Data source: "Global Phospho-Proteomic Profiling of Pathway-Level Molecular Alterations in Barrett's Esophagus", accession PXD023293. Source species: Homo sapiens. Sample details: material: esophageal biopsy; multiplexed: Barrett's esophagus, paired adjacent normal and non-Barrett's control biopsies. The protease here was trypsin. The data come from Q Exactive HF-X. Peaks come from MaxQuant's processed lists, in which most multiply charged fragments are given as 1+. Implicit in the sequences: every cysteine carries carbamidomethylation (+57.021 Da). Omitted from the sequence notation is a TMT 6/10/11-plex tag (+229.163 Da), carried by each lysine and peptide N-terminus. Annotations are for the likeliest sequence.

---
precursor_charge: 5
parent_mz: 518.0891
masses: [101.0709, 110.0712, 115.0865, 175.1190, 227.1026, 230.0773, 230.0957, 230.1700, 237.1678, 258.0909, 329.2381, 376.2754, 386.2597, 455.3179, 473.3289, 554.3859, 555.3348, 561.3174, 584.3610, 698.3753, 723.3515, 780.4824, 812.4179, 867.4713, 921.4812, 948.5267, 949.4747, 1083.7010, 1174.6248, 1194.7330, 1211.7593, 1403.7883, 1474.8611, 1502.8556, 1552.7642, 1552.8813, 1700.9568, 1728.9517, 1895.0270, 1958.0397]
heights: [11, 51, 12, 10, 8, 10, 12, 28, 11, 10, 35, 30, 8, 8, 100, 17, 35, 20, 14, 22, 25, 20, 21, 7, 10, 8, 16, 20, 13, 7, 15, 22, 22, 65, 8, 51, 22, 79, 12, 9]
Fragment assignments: y1 = 376.28; y2 = 473.33; y2(2+) = 237.17; b1 = 329.24; b3 = 555.33; b5 = 812.42; b6 = 949.47; b8 = 1403.79; b9 = 1502.86; b11 = 1728.95; y2-H2O = 455.32; y3-NH3 = 584.36; a6 = 921.48; a9 = 1474.86; a11 = 1700.96; PE internal = 227.10; PC-CO internal = 230.10; PC internal = 258.09; PKV internal = 554.39; PKVPE internal = 780.48; PCHPKV internal = 948.53; imm(Q) = 101.07; imm(H) = 110.07; cleaved tag = 230.17
Possible identities: {"VPEPCHPKVPEPCQPK": "near certain"}
Elemental formula: C107[13C]12H191N26[15N]3O30S2 | Theoretical neutral mass: 2585.4067 Da | Precursor mass error: +0.9 ppm | Explained intensity: 72% | Cleavages seen: 9 of 15 | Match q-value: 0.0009 | Neutral mass: 2585.409 Da | Stretches of unproven order: P2-E3, P4-C5, P7-K8, P10-E11, P12-Q14